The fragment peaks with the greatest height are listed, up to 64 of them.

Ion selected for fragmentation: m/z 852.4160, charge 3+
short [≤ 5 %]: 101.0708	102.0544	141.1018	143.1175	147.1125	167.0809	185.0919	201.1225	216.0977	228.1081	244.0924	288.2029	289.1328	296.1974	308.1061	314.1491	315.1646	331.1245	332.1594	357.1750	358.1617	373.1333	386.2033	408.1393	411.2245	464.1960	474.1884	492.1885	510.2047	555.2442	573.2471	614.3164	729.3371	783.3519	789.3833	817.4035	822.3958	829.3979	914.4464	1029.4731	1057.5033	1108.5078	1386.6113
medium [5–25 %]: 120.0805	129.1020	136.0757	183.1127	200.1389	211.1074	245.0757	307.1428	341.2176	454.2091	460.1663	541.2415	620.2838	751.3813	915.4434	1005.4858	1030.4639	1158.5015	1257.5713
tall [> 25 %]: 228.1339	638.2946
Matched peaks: {"147.1125": "y1 +K", "307.1428": "y2 +C(cam)", "454.2091": "y3 +F", "541.2415": "y4 +S", "638.2946": "y5 +P", "751.3813": "y6 +L", "914.4464": "y7 +Y", "1029.4731": "y8 +D", "1158.5015": "y9 +E", "1257.5713": "y10 +V", "1386.6113": "y11 +E", "228.1339": "b2 +LN", "341.2176": "b3 +L", "129.1020": "y1-H2O", "289.1328": "y2-H2O", "620.2838": "y5-H2O", "211.1074": "b2-NH3", "411.2245": "b4-NH3", "783.3519": "b7-NH3", "200.1389": "a2", "167.0809": "int PS-H2O", "183.1127": "int LS-H2O", "185.0919": "int PS", "201.1225": "int LS", "216.0977": "int SQ", "244.0924": "int QD", "245.0757": "int DE", "308.1061": "int FC(cam)", "314.1491": "int PSF-H2O", "315.1646": "int NLS", "331.1245": "int SQD", "332.1594": "int PSF", "357.1750": "int QEV", "358.1617": "int DEI", "373.1333": "int QDE", "386.2033": "int KQE", "408.1393": "int EDY", "460.1663": "int SQDE", "492.1885": "int PSFC(cam)", "101.0708": "Imm-Q", "102.0544": "Imm-E", "120.0805": "Imm-F", "136.0757": "Imm-Y"}
First choice: LNLSQDEIKQEVEDYLPSFC(cam)K (99%)
PTMs: carbamidomethylation on C20; Theoretical neutral mass: 2554.2261 Da; Precursor mass error: +0.0 ppm; Share of listed intensity explained: 85%; Neutral mass: 2554.226 Da; Stretches of unproven order: L1-N2, S4-Q10

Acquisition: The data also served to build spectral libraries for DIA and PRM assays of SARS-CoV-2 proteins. Proteolytic enzyme: trypsin. MS used: Orbitrap Fusion Lumos.